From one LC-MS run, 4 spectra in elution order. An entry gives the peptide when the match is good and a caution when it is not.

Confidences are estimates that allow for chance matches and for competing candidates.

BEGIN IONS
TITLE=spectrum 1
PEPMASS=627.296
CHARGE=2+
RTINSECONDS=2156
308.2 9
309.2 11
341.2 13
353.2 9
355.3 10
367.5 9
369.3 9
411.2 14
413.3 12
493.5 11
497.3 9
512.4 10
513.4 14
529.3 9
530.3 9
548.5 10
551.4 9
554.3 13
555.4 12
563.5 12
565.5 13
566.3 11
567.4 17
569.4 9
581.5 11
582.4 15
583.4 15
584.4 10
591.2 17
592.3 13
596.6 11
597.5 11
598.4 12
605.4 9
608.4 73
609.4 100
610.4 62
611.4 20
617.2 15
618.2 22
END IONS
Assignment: none found

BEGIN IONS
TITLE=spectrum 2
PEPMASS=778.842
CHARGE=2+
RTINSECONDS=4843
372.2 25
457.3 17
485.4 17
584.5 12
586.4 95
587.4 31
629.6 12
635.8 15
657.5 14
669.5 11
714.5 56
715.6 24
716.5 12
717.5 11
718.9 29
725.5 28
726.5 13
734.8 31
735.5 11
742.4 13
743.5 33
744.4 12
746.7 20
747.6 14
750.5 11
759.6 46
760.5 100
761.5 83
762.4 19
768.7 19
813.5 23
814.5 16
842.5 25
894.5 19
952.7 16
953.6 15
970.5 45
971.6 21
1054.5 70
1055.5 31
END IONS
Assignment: EM(+15.99)LIC(+57.02)TNM(+15.99)EDLR, probability 90%
Order not fixed by the main ion series: M2-L3, T6-R12
Annotated peaks:
y7	894.5
y8	1054.5
y9(2+)	584.5
y11(2+)	714.5
b3-H2O	372.2
b4-H2O	485.4
y8 13C	1055.5

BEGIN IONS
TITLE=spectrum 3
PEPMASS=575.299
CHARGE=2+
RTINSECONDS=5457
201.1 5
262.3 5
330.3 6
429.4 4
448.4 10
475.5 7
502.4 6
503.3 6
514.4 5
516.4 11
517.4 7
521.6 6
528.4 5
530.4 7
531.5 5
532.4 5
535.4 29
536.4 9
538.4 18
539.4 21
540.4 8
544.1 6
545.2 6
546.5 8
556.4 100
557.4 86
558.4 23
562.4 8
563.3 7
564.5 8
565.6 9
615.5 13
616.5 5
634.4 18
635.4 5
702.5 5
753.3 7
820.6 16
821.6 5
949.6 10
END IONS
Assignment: (+42.01)-M(+15.99)AVVGVSSVSR, probability 80%; alternatively RAAC(+57.02)RSSVSR, probability 10%
The evidence is split between these peptides.
Annotated peaks (top candidate):
y2	262.3
y4	448.4
y5	535.4
y6	634.4
b5	516.4
b6	615.5
b7	702.5
y5 13C	536.4
y6 13C	635.4

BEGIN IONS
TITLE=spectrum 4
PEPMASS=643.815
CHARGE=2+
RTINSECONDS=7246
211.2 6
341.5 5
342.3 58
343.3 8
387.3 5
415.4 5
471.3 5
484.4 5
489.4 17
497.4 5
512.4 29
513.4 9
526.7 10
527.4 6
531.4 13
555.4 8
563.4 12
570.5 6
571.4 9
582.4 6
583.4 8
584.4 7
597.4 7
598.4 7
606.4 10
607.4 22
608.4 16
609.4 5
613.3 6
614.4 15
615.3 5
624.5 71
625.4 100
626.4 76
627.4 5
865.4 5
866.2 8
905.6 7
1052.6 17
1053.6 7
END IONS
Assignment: SFFDNISSELK, probability 60%
Annotated peaks:
y5	563.4
y8	905.6
y9	1052.6
y9(2+)	526.7
b4	497.4
a5	583.4
y9 13C	1053.6

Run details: The sample under study is from Homo sapiens. Experimental condition: material: carotid atherosclerotic plaque tissue; clinical group: carotid atherosclerosis; method: SDS-PAGE in-gel tryptic digest, label-free LC-MS/MS; fraction: gel band 11. Digested with trypsin. Ions fragmented via CID. The fragment scans are low resolution (about ±0.5 m/z).